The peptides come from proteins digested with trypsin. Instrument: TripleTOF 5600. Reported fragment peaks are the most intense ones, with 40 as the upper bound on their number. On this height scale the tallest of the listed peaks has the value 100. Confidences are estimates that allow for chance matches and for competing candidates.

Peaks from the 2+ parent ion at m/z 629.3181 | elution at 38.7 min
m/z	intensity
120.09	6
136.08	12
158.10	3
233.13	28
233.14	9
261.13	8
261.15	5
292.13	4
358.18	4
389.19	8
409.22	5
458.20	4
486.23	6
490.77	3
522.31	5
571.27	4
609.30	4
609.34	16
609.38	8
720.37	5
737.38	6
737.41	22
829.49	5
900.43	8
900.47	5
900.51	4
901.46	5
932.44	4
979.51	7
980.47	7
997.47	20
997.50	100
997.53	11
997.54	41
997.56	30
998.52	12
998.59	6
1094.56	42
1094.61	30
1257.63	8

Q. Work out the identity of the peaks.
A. 409.22 (y3 +FSR), 522.31 (y4 +I), 609.34 (y5 +S), 737.41 (y6 +Q), 900.47 (y7 +Y), 997.50 (y8 +P), 1094.56 (y9 +P), 261.13 (b2 +YP), 358.18 (b3 +P), 158.10 (y1-NH3), 720.37 (y6-NH3), 979.51 (y8-H2O), 980.47 (y8-NH3), 136.08 (a1), 233.13 (a2), 1257.63 (precursor), 292.13 (internal YQ), 389.19 (internal PYQ), 486.23 (internal PPYQ)

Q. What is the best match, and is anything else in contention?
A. YPPYQSIFSR (confident, 99%)

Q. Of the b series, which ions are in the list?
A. b2 and b3.

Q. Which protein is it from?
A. V-type proton ATPase subunit (Os01g0587000, A0A8J8Y7S3, Zea mays), residues 271 to 280 (other genes whose proteins hold it: 2).

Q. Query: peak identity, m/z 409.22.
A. Peak at m/z 409.22, assigned y3: the last 3 residues (FSR), charge 1+.

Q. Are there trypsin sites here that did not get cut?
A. No missed cleavages.